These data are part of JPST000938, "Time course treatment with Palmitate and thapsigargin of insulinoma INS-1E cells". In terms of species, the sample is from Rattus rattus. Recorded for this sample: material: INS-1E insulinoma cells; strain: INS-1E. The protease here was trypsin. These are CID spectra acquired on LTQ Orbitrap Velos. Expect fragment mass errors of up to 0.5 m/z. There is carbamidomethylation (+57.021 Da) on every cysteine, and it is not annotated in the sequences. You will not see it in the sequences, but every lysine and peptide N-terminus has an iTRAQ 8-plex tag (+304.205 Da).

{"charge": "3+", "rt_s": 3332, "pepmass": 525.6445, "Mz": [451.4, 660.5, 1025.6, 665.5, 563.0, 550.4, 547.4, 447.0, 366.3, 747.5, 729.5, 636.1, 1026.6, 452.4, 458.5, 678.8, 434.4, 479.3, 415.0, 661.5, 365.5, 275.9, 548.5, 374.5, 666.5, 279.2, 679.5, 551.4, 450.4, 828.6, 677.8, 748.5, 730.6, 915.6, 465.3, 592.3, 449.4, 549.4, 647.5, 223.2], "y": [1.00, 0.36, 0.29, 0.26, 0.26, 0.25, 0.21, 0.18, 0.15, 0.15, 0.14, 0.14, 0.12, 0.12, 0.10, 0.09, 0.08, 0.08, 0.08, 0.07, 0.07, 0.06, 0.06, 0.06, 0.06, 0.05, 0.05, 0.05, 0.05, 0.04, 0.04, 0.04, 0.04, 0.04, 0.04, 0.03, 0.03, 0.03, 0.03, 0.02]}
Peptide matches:
  EIISYDVK [confident, 99%]
Chemical formula: C58[13C]14H119N15[15N]2O21; Calculated mass: 1573.9177 Da; Explained intensity: 79%; Precursor neutral mass: 1573.912 Da
Peak identities: y_1 at 451.4 | b_3 at 660.5 | b_6 at 1025.6 | y_3 at 665.5 | y_2 at 550.4 | b_2 at 547.4 | b_5-H2O++ at 447.0 | b_4 at 747.5 | b_4-H2O at 729.5 | b_6 13C at 1026.6 | y_1 13C at 452.4 | y_5++ at 458.5 | b_1 or y_1-NH3 at 434.4 | y_4++ at 415.0 | b_3 13C at 661.5 | b_4-H2O++ at 365.5 | y_2++ at 275.9 | b_2 13C at 548.5 | b_4++ at 374.5 | y_3 13C at 666.5 | y_2 13C at 551.4 | y_4 at 828.6 | b_4 13C at 748.5 | b_4-H2O 13C at 730.6 | y_5 at 915.6 | y_5-H2O++ at 449.4 | y_3-H2O at 647.5